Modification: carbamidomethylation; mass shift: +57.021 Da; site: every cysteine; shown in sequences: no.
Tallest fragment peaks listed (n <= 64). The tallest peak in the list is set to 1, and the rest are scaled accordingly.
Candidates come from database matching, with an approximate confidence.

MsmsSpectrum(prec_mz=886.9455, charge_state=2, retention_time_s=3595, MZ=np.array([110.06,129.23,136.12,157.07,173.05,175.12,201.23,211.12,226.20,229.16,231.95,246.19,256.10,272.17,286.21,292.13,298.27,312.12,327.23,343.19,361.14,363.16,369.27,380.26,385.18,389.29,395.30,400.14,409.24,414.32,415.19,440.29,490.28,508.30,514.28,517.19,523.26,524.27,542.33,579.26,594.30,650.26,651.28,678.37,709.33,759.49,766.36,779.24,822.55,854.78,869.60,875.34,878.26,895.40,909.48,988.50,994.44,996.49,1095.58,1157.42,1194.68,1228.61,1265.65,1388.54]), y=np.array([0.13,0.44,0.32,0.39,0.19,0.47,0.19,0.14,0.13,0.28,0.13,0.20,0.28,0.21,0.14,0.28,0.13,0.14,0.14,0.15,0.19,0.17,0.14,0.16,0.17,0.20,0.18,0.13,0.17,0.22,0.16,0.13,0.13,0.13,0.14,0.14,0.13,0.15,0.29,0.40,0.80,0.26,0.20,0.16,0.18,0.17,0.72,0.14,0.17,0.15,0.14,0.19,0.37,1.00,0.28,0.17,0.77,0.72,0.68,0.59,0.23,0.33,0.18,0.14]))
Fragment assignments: 136.12 = imm Y | 157.07 = y1-H2O | 175.12 = y1 | 286.21 = y2-NH3 | 380.26 = b3 | 490.28 = b4-H2O | 508.30 = b4 | 523.26 = y4 | 579.26 = b5 | 650.26 = a6 | 678.37 = b6 | 878.26 = parent-H2O^2 | 909.48 = y8 | 996.49 = y9 | 1095.58 = y10 | 1194.68 = y11 | 1265.65 = y12
Proposed peptide: TDYQAVVSGISEGYKR, probability 99%
PTMs: none
Formula: C77H121N21O27
Error: +1.3 ppm
Observed mass: 1771.876 Da
Order not fixed by the main ion series: T1-Y3, G9-E12, G13-K15

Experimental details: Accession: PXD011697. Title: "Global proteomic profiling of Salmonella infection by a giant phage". The sample under study is from Salmonella phage SPN3US. Recorded for this sample: material: cells; medium: M9CA medium with glucose. The peptides result from digestion with trypsin. MS/MS acquired on Orbitrap Fusion Lumos. Fragment tolerance: 0.5 m/z.